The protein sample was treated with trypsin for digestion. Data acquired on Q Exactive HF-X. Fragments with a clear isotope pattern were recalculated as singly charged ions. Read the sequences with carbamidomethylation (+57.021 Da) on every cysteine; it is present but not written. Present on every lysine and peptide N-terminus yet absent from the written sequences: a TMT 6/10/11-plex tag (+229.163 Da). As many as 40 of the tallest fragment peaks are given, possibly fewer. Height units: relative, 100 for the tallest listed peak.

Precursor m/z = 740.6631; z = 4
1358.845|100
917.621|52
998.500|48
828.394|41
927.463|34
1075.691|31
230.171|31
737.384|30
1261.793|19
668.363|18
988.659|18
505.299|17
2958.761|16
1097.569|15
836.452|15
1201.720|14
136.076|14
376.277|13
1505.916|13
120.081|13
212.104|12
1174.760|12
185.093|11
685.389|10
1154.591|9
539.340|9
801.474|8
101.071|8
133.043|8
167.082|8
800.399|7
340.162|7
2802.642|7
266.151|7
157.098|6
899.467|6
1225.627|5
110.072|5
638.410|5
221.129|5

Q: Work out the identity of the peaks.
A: 376.277 [y1]; 917.621 [y4]; 988.659 [y5]; 1075.691 [y6]; 1174.760 [y7]; 1261.793 [y8]; 1358.845 [y9]; 1505.916 [y10]; 505.299 [b2]; 668.363 [b3]; 828.394 [b4]; 927.463 [b5]; 998.500 [b6]; 1097.569 [b7]; 1154.591 [b8]; 1225.627 [b9]; 800.399 [a4]; 899.467 [a5]; 157.098 [VG internal]; 167.082 [PS-H2O internal]; 185.093 [PS internal]; 101.071 [imm Q]; 120.081 [imm F]; 133.043 [imm C(cam)]; 136.076 [imm Y]; 230.171 [intact tag]

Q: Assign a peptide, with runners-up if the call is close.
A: FQYCVAVGAQTFPSVSAPSKK - very strong

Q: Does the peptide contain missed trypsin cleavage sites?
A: Cleavage did not occur after K20; the total is 1.

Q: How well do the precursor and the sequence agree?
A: The computed m/z is 740.6634; the error is therefore -0.4 ppm.